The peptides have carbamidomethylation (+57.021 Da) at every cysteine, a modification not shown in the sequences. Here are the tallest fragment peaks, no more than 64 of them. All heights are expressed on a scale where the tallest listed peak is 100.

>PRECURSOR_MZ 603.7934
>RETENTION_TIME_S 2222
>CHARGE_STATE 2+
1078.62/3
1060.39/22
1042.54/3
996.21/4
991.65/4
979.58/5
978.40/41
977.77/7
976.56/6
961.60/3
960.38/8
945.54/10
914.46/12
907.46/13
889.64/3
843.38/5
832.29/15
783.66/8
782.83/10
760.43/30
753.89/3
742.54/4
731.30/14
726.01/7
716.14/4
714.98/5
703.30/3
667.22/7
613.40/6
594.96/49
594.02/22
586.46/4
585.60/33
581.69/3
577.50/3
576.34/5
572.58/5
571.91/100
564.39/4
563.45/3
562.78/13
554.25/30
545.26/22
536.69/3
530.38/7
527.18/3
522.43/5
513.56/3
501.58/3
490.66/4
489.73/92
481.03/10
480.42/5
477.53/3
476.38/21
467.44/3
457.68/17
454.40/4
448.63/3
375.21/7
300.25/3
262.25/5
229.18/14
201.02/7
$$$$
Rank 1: VEAM[+15.9949]FHTLDK - high
Mods: oxidation on M4
Protein: Metabotropic glutamate receptor 1 (Grm1, P97772)
Protein positions: 79-88
Protein's organism: Mus musculus
Order taken from the database: none
Annotated peaks:
262.25: y2
375.21: y3
476.38: y4
613.40: y5
760.43: y6
907.46: y7
454.40: y7 2+
978.40: y8
489.73: y8 2+
554.25: y9 2+
229.18: b2
300.25: b3
731.30: b6
832.29: b7
945.54: b8
1060.39: b9
960.38: y8-H2O
545.26: y9-H2O 2+
576.34: b5-H2O
1042.54: b9-H2O
201.02: a2
703.30: a6
594.96: precursor-H2O 2+
477.53: y4 isotope
979.58: y8 isotope

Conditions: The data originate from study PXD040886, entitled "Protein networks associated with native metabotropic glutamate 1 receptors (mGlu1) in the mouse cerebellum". Material from Mus musculus was analysed. Sample conditions: material: cerebellum; treatment: immunoprecipitation with anti-mGlu1α antibody. Digestion of the proteins employed trypsin. The instrument in this experiment was LTQ Orbitrap; ions were fragmented by CID. Fragment masses are of low resolution, good to about 0.5 m/z.